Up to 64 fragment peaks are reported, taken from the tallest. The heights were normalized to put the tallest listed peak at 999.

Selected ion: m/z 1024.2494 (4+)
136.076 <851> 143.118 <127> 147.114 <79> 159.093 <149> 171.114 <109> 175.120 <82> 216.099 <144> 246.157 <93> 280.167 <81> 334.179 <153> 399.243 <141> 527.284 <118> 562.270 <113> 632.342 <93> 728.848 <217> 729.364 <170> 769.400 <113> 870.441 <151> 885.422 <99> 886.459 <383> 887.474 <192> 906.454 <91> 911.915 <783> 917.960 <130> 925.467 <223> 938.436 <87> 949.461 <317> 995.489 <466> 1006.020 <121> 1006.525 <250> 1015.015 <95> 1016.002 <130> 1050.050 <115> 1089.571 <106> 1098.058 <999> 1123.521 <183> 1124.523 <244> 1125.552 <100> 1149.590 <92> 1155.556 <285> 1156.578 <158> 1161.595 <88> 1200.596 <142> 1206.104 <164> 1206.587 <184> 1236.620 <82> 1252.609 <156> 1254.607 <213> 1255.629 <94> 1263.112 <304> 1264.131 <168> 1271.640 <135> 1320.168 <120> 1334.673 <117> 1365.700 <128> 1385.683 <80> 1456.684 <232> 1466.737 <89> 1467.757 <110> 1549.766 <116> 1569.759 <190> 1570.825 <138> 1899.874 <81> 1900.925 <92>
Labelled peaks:
| m/z | ion |
|---|---|
| 1098.06 | y21++ |
| 136.08 | imm Y |
| 995.49 | y9 |
| 949.46 | y18++ |
| 1263.11 | y24++ |
| 1155.56 | y22++ |
| 1006.53 | y19++ 13C |
| 1124.52 | y10 |
| 1456.68 | b14 |
| 728.85 | b14++ |
| 1254.61 | y24-NH3++ |
| 1569.76 | b15 |
| 1206.10 | y23++ |
| 1252.61 | y11 |
| 334.18 | b3 |
| 870.44 | y16++ |
| 216.10 | int(NT) |
| 1200.60 | b11 |
| 1271.64 | b12 |
| 1365.70 | y12 |
| 143.12 | a2 |
| 1006.02 | y19++ |
| 769.40 | y7 |
| 171.11 | b2 |
| 632.34 | y6 |
| 246.16 | y2 |
| 1466.74 | y13 |
| 175.12 | y1 |
| 1899.87 | b18 |
| 1385.68 | b13 |
Top candidate: GIYPEGMHTTIANALNTDPSISATTATLQEPEHGLSEAR
Estimated confidence: 99%
Mods: none
Error: -0.3 ppm
Explained intensity: 57%
Cleavages seen: 22 of 38
Order taken from the database: G1-I2, P4-I11, P19-S20, S22-A23, T24-A26, P31-E32, G34-E37

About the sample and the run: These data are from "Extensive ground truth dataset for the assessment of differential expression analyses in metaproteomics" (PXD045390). The peptides result from digestion with trypsin. The mass spectrometer used was Orbitrap Exploris 480, with HCD as the fragmentation method.